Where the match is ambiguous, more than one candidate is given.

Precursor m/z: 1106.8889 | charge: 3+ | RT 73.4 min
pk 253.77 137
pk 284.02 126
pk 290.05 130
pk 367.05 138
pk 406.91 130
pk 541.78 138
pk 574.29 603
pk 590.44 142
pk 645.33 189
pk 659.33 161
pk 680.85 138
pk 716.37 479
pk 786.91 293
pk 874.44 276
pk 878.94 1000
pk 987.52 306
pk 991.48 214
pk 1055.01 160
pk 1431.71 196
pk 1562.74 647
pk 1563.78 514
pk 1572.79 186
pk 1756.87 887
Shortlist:
#1 LPNHDTN[+0.9840]VVIQQAMPSPQSSSVITQAPSTNR (prob. 45%)
#2 LPN[+0.9840]HDTNVVIQQAMPSPQSSSVITQAPSTNR (prob. 40%)
From protein: Cyclic AMP-responsive element-binding protein 5 (CREB5, Q02930)
Protein positions: 122-152
Species: Homo sapiens
Precursor neutral mass: 3317.645 Da
Assignments (first sequence): 574.29 y(5); 645.33 y(6); 680.85 b(12)++; 716.37 b(13)++; 786.91 y(15)++; 874.44 y(8); 878.94 y(17)++; 987.52 y(9); 991.48 b(9); 1431.71 b(13); 1562.74 b(14); 1563.78 b(30)-H2O++; 1572.79 y(15); 1756.87 y(17)

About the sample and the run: The sample analysed here came from Homo sapiens. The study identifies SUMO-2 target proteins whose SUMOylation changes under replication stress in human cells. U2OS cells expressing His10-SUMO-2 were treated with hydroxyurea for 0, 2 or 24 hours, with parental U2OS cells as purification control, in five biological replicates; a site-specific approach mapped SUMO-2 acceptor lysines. Sample conditions: strain: U2OS; extract: His10-SUMO-2 conjugate purification (denaturing). Protein digestion was performed with trypsin. Acquired with HCD fragmentation.